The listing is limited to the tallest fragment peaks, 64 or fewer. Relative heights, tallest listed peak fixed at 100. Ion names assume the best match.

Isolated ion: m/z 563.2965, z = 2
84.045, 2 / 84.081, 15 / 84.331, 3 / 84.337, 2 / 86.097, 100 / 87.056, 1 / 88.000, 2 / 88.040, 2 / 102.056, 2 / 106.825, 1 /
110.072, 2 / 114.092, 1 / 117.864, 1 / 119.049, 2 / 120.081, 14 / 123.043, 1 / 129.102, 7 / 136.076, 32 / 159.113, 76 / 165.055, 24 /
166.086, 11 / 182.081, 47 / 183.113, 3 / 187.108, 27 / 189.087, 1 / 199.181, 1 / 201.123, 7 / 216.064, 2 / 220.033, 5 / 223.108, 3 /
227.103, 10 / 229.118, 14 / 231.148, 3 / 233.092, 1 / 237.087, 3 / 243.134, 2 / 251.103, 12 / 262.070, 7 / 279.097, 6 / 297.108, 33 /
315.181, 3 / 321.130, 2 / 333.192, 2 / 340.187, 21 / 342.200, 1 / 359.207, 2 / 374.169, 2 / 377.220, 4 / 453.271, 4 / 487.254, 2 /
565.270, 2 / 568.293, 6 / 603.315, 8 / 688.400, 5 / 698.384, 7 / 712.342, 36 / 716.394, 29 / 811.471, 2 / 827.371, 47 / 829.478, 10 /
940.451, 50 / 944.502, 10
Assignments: 182.081: y(1), 297.108: y(2), 377.220: b(3), 603.315: b(5), 716.394: b(6), 829.478: b(7), 944.502: b(8), 279.097: y(2)-H2O, 359.207: b(3)-H2O, 698.384: b(6)-H2O, 811.471: b(7)-H2O, 688.400: a(6), 201.123: internal ID-CO, 227.103: internal PE, 229.118: internal ID, 243.134: internal EI, 340.187: internal PEI, 342.200: internal IID, 374.169: internal FPE, 453.271: internal PEII, 487.254: internal FPEI, 84.045: immonium E-H2O, 84.081: immonium K-NH3, 86.097: immonium L/I, 88.040: immonium D, 102.056: immonium E, 120.081: immonium F, 136.076: immonium Y
Peptide matches:
- KTFPEIIDY 98%
Explained intensity: 53%
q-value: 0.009
Protein match: Transcription termination factor 1 (TTF1, Q15361)
Position in protein: 818-826
Taxon: Homo sapiens
Neutral mass: 1124.578 Da
Stretches of unproven order: K1-F3, P4-E5

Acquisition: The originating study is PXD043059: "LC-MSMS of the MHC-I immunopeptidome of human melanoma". Biological source: Homo sapiens. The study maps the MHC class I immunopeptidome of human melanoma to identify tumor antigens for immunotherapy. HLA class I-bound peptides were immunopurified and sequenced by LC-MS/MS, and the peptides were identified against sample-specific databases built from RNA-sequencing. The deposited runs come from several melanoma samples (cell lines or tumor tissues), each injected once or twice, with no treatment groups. Sample details: extract: MHC class I immunoprecipitated peptides. Protease treatment was omitted before the peptides were measured. Acquisition instrument: orbitrap.